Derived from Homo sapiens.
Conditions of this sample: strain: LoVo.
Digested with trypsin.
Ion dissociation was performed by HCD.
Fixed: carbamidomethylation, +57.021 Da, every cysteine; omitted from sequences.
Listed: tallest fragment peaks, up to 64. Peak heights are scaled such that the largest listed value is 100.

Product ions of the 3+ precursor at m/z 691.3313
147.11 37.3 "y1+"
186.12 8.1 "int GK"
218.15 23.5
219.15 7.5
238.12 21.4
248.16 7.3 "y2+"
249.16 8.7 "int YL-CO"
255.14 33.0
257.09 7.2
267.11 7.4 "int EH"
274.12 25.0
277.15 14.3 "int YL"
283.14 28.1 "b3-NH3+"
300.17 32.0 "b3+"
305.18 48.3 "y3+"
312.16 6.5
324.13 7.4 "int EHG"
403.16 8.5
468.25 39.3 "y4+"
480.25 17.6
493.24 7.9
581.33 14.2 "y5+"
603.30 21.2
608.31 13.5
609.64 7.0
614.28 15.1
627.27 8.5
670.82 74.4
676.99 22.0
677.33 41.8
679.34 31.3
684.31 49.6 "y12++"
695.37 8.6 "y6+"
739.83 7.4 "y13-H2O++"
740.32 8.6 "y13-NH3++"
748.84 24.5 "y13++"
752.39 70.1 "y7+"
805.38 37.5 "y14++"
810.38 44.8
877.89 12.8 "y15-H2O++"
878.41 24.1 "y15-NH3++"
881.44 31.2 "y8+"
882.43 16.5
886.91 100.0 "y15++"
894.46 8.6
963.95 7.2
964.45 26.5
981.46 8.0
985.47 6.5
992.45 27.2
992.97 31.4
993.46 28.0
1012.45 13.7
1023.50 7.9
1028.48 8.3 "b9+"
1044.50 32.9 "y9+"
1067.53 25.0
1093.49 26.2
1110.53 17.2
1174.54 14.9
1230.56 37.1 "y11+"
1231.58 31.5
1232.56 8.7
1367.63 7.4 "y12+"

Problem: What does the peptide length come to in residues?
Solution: Length: 18 residues.

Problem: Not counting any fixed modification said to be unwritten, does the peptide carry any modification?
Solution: Yes, carbamylation on the N-terminus.

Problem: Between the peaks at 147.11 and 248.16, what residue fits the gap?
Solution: The peaks are 101.05 apart, matching threonine (T) with residue mass 101.05.

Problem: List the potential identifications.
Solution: (+43.01)-AGKYLEHGEYEGNLYGTK (prob. 0.95)

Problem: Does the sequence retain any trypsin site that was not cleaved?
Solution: No cut occurred after K3, so the count is 1.

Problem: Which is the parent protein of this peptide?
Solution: Protein PALS2 (PALS2, Q9NZW5), residues 401 to 418.

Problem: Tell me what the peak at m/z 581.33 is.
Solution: m/z 581.33 is y5+: the last 5 residues (LYGTK), charge 1+.